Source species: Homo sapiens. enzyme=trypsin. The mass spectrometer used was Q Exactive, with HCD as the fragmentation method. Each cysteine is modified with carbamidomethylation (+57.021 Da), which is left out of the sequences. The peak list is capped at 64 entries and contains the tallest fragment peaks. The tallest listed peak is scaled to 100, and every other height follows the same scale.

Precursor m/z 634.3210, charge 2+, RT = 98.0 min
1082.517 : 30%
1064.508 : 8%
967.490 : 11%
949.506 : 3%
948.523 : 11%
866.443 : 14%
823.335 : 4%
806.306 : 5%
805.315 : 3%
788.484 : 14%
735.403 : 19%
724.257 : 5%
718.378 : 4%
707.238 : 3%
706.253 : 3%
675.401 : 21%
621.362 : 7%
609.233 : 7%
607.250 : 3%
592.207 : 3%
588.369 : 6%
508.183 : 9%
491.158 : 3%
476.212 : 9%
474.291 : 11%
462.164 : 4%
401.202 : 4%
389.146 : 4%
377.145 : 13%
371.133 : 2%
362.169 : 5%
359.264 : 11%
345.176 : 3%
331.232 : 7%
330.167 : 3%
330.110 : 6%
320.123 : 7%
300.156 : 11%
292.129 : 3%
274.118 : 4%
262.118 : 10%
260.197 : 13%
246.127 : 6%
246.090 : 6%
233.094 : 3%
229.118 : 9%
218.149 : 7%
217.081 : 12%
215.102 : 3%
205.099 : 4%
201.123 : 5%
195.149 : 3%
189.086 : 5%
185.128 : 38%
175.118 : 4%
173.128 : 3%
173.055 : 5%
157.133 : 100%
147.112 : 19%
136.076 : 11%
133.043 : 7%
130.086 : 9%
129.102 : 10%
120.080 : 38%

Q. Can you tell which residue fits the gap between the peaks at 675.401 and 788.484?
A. The gap is 113.083, which matches leucine or isoleucine (L/I), residue mass 113.084.

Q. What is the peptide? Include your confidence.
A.
* DGFCLSGSILAK: secure

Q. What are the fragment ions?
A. 120.080 [imm. F], 129.102 [y1-H2O], 130.086 [y1-NH3], 133.043 [imm. C(cam)], 147.112 [y1], 173.055 [b2], 201.123 [y2-NH3], 218.149 [y2], 292.129 [a3], 320.123 [b3], 331.232 [y3], 345.176 [int LSGS], 588.369 [y6], 675.401 [y7], 788.484 [y8], 806.306 [b8-H2O], 948.523 [y9]
Likely also present: ALDTMNFDVIK/2 at m/z 633.82, with 185.128 [b2], 260.197 [y2], 300.156 [b3], 359.264 [y3], 401.202 [b4], 474.291 [y4], 621.362 [y5], 735.403 [y6], 866.443 [y7], 967.490 [y8], 1082.517 [y9]